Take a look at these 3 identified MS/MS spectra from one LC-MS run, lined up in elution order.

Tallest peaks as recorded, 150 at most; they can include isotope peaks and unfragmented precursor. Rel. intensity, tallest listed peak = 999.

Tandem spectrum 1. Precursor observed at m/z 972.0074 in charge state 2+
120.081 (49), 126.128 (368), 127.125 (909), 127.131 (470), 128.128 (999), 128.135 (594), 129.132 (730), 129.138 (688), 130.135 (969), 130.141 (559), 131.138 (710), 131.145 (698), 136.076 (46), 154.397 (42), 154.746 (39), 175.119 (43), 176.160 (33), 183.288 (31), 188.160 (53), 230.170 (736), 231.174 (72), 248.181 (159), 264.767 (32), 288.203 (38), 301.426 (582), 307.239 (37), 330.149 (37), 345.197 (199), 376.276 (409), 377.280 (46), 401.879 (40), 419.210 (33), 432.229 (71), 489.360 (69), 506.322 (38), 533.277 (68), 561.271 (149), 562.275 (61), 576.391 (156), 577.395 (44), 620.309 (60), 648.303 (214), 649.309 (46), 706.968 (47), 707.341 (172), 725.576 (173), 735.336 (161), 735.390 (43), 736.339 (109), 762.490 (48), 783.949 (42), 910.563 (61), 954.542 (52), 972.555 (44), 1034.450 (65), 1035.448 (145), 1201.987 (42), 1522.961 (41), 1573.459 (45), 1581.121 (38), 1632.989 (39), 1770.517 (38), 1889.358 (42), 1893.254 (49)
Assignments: 376.276 (y1 +K(+229.16)), 489.360 (y2 +L), 576.391 (y3 +S), 762.490 (y5 +SV), 345.197 (b1 +(+229.16)-D), 432.229 (b2 +S), 561.271 (b3 +E), 648.303 (b4 +S), 735.336 (b5 +S), 1034.450 (b8 +PSD), 533.277 (a3), 620.309 (a4), 707.341 (a5), 120.081 (F immonium), 230.170 (cleaved tag), 126.128 (reporter), 127.125 (reporter), 127.131 (reporter), 128.128 (reporter), 128.135 (reporter), 129.132 (reporter), 129.138 (reporter), 130.135 (reporter), 130.141 (reporter), 131.138 (reporter), 131.145 (reporter), 231.174 (cleaved tag isotope), 377.280 (y1 isotope), 562.275 (b3 isotope), 577.395 (y3 isotope), 649.309 (b4 isotope), 736.339 (b5 isotope)
Ranked matches:
#1 (+229.16)-DSESSPSDFSVSLK(+229.16)	0.99
Error: +3.4 ppm | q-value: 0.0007 | Precursor neutral mass: 1942.000 Da | Stretches of unproven order: P6-D8, S10-V11

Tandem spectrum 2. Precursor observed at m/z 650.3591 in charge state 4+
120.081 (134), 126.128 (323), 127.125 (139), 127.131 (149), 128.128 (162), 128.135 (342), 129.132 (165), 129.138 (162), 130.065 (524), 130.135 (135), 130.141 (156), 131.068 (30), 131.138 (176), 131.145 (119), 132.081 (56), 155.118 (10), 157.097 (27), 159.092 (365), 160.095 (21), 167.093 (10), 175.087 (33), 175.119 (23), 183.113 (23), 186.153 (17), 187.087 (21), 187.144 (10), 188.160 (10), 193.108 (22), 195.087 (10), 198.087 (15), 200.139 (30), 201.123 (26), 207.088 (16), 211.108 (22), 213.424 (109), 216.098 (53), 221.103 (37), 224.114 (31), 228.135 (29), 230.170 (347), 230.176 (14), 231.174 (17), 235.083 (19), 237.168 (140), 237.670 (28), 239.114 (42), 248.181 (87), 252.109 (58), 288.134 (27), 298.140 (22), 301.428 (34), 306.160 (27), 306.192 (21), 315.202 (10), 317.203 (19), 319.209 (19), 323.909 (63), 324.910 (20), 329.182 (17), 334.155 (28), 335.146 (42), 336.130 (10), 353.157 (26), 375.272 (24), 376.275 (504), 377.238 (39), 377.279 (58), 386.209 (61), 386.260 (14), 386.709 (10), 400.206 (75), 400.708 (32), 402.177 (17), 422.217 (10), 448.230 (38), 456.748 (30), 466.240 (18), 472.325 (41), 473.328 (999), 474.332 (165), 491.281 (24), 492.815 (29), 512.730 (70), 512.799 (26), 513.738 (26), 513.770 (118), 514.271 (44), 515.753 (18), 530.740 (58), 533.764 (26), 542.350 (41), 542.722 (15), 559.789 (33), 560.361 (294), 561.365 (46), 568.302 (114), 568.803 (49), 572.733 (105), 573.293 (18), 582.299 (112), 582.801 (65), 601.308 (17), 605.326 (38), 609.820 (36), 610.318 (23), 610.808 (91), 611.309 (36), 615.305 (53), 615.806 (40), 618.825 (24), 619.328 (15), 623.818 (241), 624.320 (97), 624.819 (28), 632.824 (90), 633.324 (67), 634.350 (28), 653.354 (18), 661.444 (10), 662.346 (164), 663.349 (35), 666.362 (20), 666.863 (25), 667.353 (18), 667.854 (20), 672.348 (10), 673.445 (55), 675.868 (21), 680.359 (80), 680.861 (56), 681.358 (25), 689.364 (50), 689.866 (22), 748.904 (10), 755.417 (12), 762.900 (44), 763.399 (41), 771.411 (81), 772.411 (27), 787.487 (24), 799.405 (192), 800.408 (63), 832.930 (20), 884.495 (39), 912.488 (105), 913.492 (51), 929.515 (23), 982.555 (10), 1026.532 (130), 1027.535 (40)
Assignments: 376.275 (y1 +K(+229.16)), 473.328 (y2 +P), 237.168 (y2++), 560.361 (y3 +S), 673.445 (y4 +L), 787.487 (y5 +N), 377.238 (b1 +(+229.16)-F), 491.281 (b2 +N), 605.326 (b4 +GG), 662.346 (b5 +G), 799.405 (b6 +H), 400.206 (b6++), 912.488 (b7 +I), 456.748 (b7++), 1026.532 (b8 +N), 513.770 (b8++), 582.299 (b9++ +H), 632.824 (b10++ +T), 422.217 (b10+++), 689.364 (b11++ +I), 762.900 (b12++ +F), 680.359 (b16+++), 542.350 (y3-H2O), 448.230 (b7-NH3++), 573.293 (b9-H2O++), 623.818 (b10-H2O++), 634.350 (a5), 771.411 (a6), 884.495 (a7), 167.093 (internal GH-CO), 183.113 (internal LS-H2O), 195.087 (internal GH), 198.087 (internal TN-H2O), 200.139 (internal IN-CO), 201.123 (internal LS), 216.098 (internal TN), 221.103 (internal HT-H2O), 224.114 (internal NH-CO), 228.135 (internal IN), 239.114 (internal HT), 252.109 (internal NH), 288.134 (internal WT), 306.160 (internal FW-CO), 329.182 (internal TNL), 334.155 (internal FW), 335.146 (internal NHT-H2O), 353.157 (internal NHT), 402.177 (internal WTN), 466.240 (internal INHT), 120.081 (F immonium), 159.092 (W immonium), 230.170 (cleaved tag), 126.128 (reporter), 127.125 (reporter), 127.131 (reporter), 128.128 (reporter), 128.135 (reporter), 129.132 (reporter), 129.138 (reporter), 130.135 (reporter), 130.141 (reporter), 131.138 (reporter), 131.145 (reporter), 160.095 (W immonium isotope), 231.174 (cleaved tag isotope), 237.670 (y2++ isotope), 377.279 (y1 isotope), 400.708 (b6++ isotope), 474.332 (y2 isotope), 514.271 (b8++ isotope), 561.365 (y3 isotope), 582.801 (b9++ isotope), 624.320 (b10-H2O++ isotope), 624.819 (b10-H2O++ 2nd isotope), 633.324 (b10++ isotope), 663.349 (b5 isotope), 689.866 (b11++ isotope), 763.399 (b12++ isotope), 772.411 (a6 isotope), 800.408 (b6 isotope), 913.492 (b7 isotope), 1027.535 (b8 isotope)
Ranked matches:
#1 (+229.16)-FNGGGHINHTIFWTNLSPK(+229.16)	0.99
Error: +6.3 ppm | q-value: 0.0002 | Precursor neutral mass: 2597.407 Da | Stretches of unproven order: W13-T14

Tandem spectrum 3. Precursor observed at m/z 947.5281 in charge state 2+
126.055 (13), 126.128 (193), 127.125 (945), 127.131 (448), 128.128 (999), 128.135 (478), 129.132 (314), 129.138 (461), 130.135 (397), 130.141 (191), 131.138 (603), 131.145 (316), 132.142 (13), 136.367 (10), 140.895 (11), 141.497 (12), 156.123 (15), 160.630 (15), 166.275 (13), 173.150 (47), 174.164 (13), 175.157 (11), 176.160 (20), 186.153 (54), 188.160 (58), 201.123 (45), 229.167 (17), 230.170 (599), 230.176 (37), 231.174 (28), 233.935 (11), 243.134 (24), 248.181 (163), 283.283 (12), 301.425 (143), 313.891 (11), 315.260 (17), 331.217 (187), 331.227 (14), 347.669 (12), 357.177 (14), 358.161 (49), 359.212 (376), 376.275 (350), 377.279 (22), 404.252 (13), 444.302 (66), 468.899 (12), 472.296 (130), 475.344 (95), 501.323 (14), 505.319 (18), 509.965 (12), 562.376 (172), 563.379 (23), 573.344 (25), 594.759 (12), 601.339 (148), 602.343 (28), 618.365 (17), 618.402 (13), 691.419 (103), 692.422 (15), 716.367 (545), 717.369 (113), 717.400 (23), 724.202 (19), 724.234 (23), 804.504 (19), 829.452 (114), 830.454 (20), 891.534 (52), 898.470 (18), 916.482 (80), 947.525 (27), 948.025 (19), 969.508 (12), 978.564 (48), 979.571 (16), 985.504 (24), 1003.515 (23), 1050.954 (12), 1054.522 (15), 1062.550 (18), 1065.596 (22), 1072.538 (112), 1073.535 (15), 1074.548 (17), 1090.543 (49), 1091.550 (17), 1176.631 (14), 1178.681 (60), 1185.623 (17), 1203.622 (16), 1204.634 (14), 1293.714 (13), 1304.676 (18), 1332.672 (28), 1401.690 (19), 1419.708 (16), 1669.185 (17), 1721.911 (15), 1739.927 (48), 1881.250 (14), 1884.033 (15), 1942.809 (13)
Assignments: 376.275 (y1 +K(+229.16)), 475.344 (y2 +V), 562.376 (y3 +S), 691.419 (y4 +E), 804.504 (y5 +L), 891.534 (y6 +S), 978.564 (y7 +S), 1065.596 (y8 +S), 1178.681 (y9 +L), 1293.714 (y10 +D), 359.212 (b1 +(+229.16)-E), 472.296 (b2 +L), 601.339 (b3 +E), 716.367 (b4 +D), 829.452 (b5 +L), 916.482 (b6 +S), 1003.515 (b7 +S), 1090.543 (b8 +S), 1203.622 (b9 +L), 1332.672 (b10 +E), 1419.708 (b11 +S), 898.470 (b6-H2O), 985.504 (b7-H2O), 1072.538 (b8-H2O), 1185.623 (b9-H2O), 1401.690 (b11-H2O), 331.217 (a1), 444.302 (a2), 573.344 (a3), 1062.550 (a8), 1304.676 (a10), 947.525 (parent++), 201.123 (internal LS), 243.134 (internal LE), 358.161 (internal LED), 230.170 (cleaved tag), 126.128 (reporter), 127.125 (reporter), 127.131 (reporter), 128.128 (reporter), 128.135 (reporter), 129.132 (reporter), 129.138 (reporter), 130.135 (reporter), 130.141 (reporter), 131.138 (reporter), 131.145 (reporter), 132.142 (reporter isotope), 231.174 (cleaved tag isotope), 377.279 (y1 isotope), 563.379 (y3 isotope), 602.343 (b3 isotope), 692.422 (y4 isotope), 717.369 (b4 isotope), 830.454 (b5 isotope), 948.025 (parent++ isotope), 979.571 (y7 isotope), 1073.535 (b8-H2O isotope), 1091.550 (b8 isotope), 1204.634 (b9 isotope)
Ranked matches:
#1 (+229.16)-ELEDLSSSLESVK(+229.16)	0.99
Error: +3.6 ppm | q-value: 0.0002 | Precursor neutral mass: 1893.042 Da | Stretches of unproven order: none

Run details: Organism(s): Mus musculus. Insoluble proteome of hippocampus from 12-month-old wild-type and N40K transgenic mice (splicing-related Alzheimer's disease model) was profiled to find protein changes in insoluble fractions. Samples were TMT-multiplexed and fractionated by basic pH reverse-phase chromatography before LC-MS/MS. Sample details: run type: fraction series; material: hippocampus; time: 12 months of age; extract: RIPA-insoluble fraction (8 M urea, 2% SDS); tmt mix: wild type and N40K transgenic; fraction: 36. Cleaved with trypsin. Instrument: Q Exactive HF, HCD.